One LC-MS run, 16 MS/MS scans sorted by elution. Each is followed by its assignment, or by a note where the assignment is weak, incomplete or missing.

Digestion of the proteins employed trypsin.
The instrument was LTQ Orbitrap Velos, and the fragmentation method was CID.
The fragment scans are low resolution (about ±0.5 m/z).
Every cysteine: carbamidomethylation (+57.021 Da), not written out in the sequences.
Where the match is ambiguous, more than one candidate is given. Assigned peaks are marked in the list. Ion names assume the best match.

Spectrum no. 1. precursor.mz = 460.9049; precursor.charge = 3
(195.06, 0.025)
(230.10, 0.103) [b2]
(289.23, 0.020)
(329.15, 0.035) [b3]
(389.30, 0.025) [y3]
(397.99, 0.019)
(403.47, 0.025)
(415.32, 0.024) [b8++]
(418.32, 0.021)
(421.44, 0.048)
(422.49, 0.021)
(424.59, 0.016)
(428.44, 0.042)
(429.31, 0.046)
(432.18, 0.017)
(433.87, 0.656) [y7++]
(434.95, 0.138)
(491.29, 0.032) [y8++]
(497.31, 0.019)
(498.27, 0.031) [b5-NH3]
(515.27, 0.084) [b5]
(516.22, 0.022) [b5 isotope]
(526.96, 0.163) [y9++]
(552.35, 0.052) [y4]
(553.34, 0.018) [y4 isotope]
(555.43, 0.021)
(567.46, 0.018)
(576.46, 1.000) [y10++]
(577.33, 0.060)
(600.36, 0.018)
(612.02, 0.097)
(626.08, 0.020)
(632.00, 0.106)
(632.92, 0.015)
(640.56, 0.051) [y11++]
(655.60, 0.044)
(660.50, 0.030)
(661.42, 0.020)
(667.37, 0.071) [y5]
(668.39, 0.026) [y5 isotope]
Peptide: TQVADAKN[Deamidated]YIEK (99%)
Monoisotopic mass: 1379.6933 Da
Precursor error: -0.3 ppm

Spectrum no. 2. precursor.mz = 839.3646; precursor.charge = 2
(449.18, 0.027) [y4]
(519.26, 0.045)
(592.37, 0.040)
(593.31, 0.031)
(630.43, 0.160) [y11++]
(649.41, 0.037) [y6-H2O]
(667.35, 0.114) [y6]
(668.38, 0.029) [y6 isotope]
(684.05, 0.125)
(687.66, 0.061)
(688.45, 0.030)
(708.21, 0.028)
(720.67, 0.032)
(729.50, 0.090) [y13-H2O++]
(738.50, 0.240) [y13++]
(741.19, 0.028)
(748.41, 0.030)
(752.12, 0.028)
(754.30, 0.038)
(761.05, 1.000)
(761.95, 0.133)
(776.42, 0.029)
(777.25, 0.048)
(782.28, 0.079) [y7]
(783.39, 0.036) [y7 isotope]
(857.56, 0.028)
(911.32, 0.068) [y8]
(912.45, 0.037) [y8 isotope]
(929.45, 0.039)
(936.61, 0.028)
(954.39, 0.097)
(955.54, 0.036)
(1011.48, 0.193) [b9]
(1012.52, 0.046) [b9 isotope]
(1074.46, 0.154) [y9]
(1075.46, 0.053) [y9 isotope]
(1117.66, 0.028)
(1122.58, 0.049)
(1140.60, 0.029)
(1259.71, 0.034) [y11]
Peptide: SDTN[Deamidated]GKYEDFATSNK (95%)
Monoisotopic mass: 1676.7166 Da
Precursor error: -1.1 ppm

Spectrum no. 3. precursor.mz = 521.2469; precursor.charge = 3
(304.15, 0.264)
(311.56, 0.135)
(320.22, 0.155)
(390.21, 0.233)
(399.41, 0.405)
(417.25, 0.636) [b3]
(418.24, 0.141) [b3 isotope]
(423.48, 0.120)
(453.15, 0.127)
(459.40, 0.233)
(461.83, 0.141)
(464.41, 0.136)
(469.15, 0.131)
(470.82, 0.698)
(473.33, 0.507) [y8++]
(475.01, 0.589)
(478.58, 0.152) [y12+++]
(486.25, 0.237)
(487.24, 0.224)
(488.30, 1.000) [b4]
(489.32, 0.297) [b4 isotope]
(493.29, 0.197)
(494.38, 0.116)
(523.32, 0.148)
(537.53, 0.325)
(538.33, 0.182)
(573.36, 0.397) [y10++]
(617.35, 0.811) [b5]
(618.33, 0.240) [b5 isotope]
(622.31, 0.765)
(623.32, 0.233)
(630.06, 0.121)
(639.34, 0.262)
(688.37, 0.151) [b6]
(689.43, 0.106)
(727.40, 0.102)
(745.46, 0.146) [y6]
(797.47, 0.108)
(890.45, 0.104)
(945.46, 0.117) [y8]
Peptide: EMRAEAEQ[Deamidated]Q[Deamidated]LQAR (40%) or EMRAEAEQQ[Deamidated]LQ[Deamidated]AR (40%) or EMRAEAEQ[Deamidated]QLQ[Deamidated]AR (10%)
The doubt is over which residue is modified.

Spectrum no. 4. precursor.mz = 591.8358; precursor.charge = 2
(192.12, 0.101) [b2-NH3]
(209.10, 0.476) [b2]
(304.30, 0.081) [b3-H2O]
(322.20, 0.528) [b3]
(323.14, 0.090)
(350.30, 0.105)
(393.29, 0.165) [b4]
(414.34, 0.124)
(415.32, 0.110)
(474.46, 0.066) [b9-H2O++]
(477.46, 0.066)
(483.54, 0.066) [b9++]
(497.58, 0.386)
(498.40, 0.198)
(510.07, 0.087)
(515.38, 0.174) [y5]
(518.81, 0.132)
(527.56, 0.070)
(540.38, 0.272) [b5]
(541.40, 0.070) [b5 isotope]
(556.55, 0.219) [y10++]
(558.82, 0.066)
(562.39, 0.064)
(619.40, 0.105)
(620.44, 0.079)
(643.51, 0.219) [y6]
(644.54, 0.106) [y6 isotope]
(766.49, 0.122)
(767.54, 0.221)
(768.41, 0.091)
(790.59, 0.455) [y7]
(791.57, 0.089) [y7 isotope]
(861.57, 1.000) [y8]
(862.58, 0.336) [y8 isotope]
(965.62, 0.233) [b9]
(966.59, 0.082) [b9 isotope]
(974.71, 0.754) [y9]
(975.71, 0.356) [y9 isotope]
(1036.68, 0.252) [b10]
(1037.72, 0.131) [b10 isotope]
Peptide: AHIAFKPTVAQ (99%)
Monoisotopic mass: 1181.6557 Da
Precursor error: +1.1 ppm

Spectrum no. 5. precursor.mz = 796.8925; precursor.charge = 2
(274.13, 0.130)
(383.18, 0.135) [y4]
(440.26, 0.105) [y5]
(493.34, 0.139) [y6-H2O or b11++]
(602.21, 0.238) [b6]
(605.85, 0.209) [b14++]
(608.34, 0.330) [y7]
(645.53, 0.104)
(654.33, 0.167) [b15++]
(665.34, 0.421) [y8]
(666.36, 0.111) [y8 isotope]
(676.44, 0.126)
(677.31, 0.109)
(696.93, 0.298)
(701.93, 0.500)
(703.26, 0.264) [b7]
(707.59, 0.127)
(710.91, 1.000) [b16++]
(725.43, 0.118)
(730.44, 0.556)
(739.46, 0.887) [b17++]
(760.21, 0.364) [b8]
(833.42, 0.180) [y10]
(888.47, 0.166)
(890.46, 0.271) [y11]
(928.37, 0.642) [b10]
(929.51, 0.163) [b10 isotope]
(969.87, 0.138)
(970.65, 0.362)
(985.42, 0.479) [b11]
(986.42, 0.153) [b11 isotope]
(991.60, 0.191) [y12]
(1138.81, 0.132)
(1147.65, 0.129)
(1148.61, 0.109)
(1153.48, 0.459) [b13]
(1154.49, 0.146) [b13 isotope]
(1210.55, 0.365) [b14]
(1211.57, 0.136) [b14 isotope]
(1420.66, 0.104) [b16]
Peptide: SGDRGETGPAGPAGPIGP (99%)
Monoisotopic mass: 1591.7590 Da
Precursor error: +7.2 ppm

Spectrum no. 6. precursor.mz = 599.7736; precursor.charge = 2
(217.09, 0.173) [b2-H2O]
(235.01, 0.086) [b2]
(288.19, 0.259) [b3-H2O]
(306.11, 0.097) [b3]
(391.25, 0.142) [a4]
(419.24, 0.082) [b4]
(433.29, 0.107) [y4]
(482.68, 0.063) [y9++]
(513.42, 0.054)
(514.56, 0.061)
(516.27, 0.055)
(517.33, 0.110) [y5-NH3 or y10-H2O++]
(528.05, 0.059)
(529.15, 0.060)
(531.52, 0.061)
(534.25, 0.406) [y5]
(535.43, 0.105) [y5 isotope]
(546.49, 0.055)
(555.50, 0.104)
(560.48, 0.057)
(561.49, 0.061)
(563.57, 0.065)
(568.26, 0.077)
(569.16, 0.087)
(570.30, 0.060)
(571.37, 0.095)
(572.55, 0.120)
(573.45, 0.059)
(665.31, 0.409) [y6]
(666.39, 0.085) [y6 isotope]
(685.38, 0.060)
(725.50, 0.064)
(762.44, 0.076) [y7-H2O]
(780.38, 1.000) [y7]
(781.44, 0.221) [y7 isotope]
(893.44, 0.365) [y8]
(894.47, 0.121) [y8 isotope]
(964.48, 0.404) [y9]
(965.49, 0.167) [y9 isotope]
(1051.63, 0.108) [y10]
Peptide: FSALDMTNN[Deamidated]GK (80%) or FSALDMTN[Deamidated]NGK (15%)
The doubt is over which residue is modified.

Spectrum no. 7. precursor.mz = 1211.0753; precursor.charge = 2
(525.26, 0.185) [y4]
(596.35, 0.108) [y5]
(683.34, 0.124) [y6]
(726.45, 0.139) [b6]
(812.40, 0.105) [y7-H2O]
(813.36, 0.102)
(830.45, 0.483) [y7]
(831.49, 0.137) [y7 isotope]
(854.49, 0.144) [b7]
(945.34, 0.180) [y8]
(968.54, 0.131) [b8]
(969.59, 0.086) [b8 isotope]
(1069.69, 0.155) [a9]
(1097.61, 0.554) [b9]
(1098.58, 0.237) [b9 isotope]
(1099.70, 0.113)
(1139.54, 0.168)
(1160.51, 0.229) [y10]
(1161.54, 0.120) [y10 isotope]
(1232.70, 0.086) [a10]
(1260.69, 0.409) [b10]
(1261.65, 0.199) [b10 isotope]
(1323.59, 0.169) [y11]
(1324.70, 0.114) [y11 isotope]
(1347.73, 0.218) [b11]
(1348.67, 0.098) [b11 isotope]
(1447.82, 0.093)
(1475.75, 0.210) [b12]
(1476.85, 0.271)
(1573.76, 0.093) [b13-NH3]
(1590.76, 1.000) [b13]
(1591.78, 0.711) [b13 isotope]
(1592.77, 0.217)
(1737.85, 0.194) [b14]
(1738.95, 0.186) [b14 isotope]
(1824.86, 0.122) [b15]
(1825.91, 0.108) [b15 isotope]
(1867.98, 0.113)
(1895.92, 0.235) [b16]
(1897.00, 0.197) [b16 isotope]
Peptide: LRTQLNQNEYSQDFSAYNTK isolated at M+1 (95%)
Monoisotopic mass: 2419.1404 Da

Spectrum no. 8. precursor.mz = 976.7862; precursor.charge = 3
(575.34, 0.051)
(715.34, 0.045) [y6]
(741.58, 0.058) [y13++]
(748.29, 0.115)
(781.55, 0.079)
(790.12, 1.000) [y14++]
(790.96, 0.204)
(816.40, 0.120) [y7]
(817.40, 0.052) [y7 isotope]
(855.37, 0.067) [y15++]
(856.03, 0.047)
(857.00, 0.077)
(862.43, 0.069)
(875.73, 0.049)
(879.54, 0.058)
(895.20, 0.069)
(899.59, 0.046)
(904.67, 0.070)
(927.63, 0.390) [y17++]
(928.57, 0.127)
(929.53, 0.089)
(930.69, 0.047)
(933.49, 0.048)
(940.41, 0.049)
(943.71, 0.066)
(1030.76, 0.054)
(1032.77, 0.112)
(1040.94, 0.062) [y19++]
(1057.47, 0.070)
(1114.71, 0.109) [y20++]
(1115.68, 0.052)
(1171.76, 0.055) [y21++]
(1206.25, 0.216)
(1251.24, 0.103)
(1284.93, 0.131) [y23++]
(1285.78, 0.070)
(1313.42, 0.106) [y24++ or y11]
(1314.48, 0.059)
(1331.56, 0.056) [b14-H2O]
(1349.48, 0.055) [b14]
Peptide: SGASGPENFQVGSMPPAQQQITSGQMHR isolated at M+1 (55%) or SGASGPENFQVGSMPPAQQ[Deamidated]QITSGQMHR (15%) or SGASGPENFQVGSMPPAQ[Deamidated]QQITSGQMHR (10%) or SGASGPEN[Deamidated]FQVGSMPPAQQQITSGQMHR (5%)

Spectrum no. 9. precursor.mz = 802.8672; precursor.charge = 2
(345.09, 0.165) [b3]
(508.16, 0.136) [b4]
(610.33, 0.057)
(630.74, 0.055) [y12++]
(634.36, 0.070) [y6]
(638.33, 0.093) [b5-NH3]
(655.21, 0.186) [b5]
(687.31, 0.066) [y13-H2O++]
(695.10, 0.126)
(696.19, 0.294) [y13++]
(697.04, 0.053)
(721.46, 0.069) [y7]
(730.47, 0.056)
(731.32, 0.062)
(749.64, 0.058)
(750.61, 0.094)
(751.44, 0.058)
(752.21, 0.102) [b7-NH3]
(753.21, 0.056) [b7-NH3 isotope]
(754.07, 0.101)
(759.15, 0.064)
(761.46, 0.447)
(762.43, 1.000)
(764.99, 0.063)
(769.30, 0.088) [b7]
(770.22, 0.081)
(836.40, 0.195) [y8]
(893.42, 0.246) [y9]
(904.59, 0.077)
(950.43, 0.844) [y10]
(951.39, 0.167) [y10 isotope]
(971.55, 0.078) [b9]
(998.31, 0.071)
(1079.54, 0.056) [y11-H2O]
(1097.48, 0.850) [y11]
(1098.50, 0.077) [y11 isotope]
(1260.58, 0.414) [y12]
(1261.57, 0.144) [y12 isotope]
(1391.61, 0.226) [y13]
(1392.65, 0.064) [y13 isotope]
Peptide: NVMYFGGN[Deamidated]SDASTIK (98%)
Monoisotopic mass: 1603.7188 Da
Precursor error: +0.6 ppm

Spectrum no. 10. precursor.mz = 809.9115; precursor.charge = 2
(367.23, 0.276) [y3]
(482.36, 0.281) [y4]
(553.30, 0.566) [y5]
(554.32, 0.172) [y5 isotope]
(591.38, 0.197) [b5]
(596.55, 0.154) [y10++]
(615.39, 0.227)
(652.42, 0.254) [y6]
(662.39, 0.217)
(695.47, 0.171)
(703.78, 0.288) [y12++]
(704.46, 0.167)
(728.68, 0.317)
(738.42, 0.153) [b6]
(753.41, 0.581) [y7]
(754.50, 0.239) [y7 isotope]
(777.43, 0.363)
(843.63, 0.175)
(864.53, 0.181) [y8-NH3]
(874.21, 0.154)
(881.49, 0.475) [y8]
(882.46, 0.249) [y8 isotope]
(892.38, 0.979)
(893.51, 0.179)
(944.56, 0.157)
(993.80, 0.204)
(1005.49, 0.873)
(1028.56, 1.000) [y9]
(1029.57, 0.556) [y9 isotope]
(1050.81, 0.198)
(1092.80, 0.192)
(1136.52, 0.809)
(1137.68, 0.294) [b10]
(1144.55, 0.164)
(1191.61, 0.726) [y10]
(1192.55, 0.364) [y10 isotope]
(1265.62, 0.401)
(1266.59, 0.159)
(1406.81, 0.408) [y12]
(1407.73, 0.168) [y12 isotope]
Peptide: LVSQYFQTVADYGK (99%)
Monoisotopic mass: 1617.8039 Da
Precursor error: +2.8 ppm

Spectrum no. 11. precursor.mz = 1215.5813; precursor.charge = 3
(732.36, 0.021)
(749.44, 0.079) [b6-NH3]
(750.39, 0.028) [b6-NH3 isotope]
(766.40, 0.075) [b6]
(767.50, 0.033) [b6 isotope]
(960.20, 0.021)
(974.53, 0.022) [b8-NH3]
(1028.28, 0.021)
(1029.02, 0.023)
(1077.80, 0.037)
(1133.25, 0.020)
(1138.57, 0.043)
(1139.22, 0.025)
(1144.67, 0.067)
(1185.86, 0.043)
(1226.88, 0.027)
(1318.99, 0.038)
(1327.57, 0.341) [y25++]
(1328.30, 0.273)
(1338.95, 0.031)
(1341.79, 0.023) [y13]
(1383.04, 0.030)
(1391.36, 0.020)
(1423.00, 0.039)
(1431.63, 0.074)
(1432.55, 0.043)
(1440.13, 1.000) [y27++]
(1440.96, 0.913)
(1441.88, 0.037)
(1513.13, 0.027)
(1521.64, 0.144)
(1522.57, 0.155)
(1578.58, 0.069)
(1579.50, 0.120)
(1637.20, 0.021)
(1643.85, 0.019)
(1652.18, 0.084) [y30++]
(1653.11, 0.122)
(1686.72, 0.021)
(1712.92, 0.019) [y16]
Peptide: NVQFNYPQPSVTDVTQNSFHN[Deamidated]YFGGSEIVVAGK (75%)

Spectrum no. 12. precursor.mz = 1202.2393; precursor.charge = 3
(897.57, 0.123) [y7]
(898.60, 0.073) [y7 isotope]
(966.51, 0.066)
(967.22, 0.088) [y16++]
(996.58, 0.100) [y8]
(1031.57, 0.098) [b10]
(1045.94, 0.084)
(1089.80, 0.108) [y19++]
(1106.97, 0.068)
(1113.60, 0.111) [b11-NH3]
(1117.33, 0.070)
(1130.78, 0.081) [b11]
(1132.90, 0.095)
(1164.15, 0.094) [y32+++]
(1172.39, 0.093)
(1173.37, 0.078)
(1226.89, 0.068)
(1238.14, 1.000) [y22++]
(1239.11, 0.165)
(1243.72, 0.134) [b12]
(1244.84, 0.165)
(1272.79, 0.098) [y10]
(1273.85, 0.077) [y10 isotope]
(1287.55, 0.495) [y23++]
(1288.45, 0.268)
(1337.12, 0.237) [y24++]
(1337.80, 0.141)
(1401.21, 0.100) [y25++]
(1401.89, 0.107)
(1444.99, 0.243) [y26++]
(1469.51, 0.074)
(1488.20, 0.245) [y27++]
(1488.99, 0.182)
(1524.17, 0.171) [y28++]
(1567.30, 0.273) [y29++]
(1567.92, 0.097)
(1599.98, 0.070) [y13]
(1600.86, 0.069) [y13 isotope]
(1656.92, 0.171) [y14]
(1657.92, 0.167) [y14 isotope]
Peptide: DGLWSASSQVVLPSSSAFQ[Deamidated]GPDDYLVCEVQHPK (60%) or DGLWSASSQVVLPSSSAFQGPDDYLVCEVQ[Deamidated]HPK (15%)
The doubt is over which residue is modified.

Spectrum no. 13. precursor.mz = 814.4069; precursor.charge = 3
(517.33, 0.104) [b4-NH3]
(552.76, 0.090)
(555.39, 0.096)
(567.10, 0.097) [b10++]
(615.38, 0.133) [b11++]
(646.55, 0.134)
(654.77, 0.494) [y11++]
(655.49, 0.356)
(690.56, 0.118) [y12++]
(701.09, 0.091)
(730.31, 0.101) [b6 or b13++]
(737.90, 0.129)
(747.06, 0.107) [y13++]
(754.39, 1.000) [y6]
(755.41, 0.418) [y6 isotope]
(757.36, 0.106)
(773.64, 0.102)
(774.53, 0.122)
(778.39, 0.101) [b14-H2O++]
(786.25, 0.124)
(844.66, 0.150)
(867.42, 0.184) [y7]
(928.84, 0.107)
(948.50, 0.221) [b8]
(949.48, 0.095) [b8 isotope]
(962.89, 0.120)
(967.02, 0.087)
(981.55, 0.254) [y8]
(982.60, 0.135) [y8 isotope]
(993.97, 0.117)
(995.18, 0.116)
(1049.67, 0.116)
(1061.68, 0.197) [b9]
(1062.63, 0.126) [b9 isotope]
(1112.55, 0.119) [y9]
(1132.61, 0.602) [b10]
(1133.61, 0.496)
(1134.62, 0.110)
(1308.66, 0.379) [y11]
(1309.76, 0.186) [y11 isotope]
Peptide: DDRFPVAFLAPVMNLPEEHSR isolated at M+1 (98%)
Monoisotopic mass: 2439.2005 Da

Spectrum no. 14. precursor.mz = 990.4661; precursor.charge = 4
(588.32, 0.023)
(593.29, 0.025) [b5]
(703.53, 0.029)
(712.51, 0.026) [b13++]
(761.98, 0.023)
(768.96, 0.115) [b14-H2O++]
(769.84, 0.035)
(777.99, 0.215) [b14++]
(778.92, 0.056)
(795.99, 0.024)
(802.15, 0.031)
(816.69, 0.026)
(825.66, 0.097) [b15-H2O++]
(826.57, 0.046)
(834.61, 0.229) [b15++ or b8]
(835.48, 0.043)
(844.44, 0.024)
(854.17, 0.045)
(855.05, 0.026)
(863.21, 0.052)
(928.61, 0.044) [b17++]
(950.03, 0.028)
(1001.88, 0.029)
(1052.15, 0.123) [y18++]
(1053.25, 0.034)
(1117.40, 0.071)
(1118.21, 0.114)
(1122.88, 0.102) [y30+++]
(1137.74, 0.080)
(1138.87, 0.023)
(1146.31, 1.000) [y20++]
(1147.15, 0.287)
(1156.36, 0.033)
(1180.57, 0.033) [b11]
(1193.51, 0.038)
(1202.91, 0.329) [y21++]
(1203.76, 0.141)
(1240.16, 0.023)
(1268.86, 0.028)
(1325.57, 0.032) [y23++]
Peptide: HLIQTPSGCGEQN[Deamidated]MIGMTPTVIAVHYLDSTDQWEK isolated at M+1 (65%) or HLIQTPSGCGEQ[Deamidated]NMIGMTPTVIAVHYLDSTDQWEK isolated at M+1 (10%) or HLIQTPSGCGEQ[Deamidated]NMIGMTPTVIAVHYLDSTDQ[Deamidated]WEK (5%)

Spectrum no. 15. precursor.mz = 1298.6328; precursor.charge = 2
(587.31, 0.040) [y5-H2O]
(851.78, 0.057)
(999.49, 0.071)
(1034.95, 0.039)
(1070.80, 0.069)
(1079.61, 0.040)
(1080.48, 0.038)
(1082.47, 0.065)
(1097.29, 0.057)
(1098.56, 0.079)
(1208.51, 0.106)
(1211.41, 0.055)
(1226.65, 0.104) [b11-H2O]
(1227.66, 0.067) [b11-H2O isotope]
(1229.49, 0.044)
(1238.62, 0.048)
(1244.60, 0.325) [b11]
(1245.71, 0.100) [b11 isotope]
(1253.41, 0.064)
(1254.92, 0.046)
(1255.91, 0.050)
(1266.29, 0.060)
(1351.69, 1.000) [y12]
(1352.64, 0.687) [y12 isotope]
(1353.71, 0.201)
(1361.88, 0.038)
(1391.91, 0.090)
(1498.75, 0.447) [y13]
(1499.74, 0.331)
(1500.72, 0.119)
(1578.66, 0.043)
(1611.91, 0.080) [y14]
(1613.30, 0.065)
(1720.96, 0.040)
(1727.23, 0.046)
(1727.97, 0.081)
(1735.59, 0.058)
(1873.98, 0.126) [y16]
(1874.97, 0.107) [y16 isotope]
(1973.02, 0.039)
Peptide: GVYTSDVFDLFPGTYQTVEMTPK isolated at M+1 (90%)
Monoisotopic mass: 2594.2251 Da

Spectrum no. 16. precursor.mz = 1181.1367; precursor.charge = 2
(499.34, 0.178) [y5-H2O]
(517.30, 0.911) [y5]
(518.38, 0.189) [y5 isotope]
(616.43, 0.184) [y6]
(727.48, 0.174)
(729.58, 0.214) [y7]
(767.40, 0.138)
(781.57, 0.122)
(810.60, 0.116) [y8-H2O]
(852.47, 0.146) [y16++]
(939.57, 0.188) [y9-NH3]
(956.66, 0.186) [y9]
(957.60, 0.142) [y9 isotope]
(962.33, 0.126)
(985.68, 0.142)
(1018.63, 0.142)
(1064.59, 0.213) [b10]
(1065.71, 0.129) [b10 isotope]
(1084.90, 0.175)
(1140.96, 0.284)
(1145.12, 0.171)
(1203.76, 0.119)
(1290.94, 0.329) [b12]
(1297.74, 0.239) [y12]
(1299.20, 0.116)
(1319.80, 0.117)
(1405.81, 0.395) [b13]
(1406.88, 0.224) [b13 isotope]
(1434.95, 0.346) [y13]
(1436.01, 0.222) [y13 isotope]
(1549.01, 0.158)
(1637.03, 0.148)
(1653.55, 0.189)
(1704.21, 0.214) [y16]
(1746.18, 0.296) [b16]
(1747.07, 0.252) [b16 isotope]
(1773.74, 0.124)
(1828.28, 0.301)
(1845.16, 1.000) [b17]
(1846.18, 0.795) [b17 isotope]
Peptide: DIVTNN[Deamidated]GVIHLIDQVLVPDSAK (80%) or DIVTN[Deamidated]NGVIHLIDQVLVPDSAK (5%)
The doubt is over which residue is modified.